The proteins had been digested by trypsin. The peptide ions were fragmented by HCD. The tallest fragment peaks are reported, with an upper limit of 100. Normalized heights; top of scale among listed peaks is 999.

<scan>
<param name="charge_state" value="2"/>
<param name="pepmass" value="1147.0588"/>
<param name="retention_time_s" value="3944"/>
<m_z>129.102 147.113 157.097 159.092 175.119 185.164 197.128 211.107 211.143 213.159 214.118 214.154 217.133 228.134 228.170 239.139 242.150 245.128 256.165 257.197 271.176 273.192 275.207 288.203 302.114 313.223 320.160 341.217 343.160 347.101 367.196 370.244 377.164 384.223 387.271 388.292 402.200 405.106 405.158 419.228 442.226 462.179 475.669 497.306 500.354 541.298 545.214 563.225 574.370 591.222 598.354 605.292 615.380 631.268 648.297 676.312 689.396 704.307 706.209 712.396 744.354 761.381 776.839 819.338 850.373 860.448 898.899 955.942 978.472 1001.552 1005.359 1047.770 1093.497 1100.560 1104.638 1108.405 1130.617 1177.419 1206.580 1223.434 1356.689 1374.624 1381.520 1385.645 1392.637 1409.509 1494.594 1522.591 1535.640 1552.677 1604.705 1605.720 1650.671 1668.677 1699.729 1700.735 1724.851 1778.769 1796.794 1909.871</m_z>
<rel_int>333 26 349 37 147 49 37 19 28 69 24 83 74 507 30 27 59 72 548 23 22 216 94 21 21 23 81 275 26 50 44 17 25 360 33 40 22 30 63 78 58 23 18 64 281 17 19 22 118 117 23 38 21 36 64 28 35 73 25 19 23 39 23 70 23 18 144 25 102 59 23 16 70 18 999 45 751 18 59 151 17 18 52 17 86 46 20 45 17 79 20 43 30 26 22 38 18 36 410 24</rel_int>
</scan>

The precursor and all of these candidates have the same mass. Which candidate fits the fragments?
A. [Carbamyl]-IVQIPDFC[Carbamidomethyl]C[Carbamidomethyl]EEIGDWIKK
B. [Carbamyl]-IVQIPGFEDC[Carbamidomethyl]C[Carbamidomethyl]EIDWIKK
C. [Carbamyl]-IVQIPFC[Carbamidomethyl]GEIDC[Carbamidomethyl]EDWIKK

C fits best.

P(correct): 99%
Fragment matches:
147.113  y1
275.207  y2
388.292  y3
574.370  y4
689.396  y5
978.472  y7
1093.497  y8
1206.580  y9
1392.637  y11
1552.677  y12
776.839  y12++
1699.729  y13
850.373  y13++
1796.794  y14
898.899  y14++
1909.871  y15
157.097  b1
256.165  b2
384.223  b3
497.306  b4
1604.705  b13
257.197  y2-H2O
1374.624  y11-H2O
1535.640  y12-NH3
1778.769  y14-H2O
367.196  b3-NH3
129.102  a1
228.170  a2
341.217  internal VQI
347.101  internal C[Carbamidomethyl]GE
405.106  internal DC[Carbamidomethyl]E
405.158  internal PFC[Carbamidomethyl]
462.179  internal PFC[Carbamidomethyl]G
591.222  internal PFC[Carbamidomethyl]GE
704.307  internal PFC[Carbamidomethyl]GEI
159.092  immonium W
1700.735  y13 isotope